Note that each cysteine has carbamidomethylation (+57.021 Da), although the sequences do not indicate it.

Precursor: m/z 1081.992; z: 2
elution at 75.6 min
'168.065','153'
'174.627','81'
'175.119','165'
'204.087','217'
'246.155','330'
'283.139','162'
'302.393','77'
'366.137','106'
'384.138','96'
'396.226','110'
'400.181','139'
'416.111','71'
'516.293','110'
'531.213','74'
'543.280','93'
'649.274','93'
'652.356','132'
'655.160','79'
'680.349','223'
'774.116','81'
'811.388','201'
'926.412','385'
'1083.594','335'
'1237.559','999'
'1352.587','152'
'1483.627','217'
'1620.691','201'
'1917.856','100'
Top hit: GPQLFHMDPSGTFVQCDAR
Posterior probability: 99%
Modified residues: only the fixed ones
Calculated mass: 2161.9673 Da
Explained intensity: 65%
From protein: Proteasome subunit alpha type-5 (PSMA5, P28066)
Residues: 150-168
Species: Homo sapiens
Residues whose order the peaks leave open: G1-Q3, P9-V14, Q15-D17
Fragment matches: {"y1": 175.119, "y2": 246.155, "b3": 283.139, "b4": 396.226, "y5": 649.274, "a6": 652.356, "b6": 680.349, "b7": 811.388, "b8": 926.412, "y11": 1237.559, "y12": 1352.587, "y13": 1483.627, "y14": 1620.691}

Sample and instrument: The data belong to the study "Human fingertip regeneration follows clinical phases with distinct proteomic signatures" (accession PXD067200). organism=Homo sapiens. Experimental condition: material: wound fluid; clinical group: fingertip amputation wound; treatment: silicone finger cap. Proteins were proteolysed with trypsin. Mass spectrometer used: Q Exactive HF.